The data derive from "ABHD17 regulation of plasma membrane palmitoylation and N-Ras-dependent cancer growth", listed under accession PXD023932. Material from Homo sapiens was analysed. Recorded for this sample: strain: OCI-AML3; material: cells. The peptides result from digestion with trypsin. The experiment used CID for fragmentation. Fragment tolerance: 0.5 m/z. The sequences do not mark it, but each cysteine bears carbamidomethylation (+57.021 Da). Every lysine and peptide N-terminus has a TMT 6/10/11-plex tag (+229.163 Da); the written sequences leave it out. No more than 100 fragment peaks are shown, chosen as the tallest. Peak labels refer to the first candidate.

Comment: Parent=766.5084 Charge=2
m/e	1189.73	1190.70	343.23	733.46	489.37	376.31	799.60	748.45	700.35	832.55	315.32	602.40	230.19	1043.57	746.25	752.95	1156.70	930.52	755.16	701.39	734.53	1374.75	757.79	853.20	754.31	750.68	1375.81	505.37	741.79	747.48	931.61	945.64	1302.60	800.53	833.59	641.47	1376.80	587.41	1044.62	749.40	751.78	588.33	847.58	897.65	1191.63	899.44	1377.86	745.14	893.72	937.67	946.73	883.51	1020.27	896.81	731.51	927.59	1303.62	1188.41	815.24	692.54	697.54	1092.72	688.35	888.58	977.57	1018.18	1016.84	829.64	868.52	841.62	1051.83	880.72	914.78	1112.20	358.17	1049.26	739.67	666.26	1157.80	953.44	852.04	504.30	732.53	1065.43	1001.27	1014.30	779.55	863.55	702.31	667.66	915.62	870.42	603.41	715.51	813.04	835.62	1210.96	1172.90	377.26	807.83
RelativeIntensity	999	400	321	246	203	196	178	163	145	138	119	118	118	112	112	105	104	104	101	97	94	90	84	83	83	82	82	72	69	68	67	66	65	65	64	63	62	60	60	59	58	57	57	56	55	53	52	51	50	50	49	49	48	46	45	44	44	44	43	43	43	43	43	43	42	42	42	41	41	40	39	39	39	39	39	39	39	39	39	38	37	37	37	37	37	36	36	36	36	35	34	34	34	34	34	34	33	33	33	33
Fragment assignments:
- 376.31: y1 +K
- 489.37: y2 +I
- 602.40: y3 +I
- 733.46: y4 +M
- 832.55: y5 +V
- 945.64: y6 +L
- 1092.72: y7 +F
- 1189.73: y8 +P
- 343.23: b1 +L
- 587.41: b3 +PF
- 700.35: b4 +L
- 799.60: b5 +V
- 930.52: b6 +M
- 1043.57: b7 +I
- 1156.70: b8 +I
- 927.59: y6-H2O
- 315.32: a1
- 757.79: p-H2O++
- 377.26: y1 isotope
- 603.41: y3 isotope
- 734.53: y4 isotope
- 800.53: b5 isotope
- 833.59: y5 isotope
- 931.61: b6 isotope
- 946.73: y6 isotope
- 1044.62: b7 isotope
- 1157.80: b8 isotope
- 1190.70: y8 isotope
Proposed peptide: LPFLVMIIK
Assignment confidence: 99%
Modified residues: only the fixed ones | Chemical formula: C70[13C]8H132N12[15N]2O14S | Mass error: +3.0 ppm | Intensity explained: 52% | Taxon: Homo sapiens | Observed mass: 1531.002 Da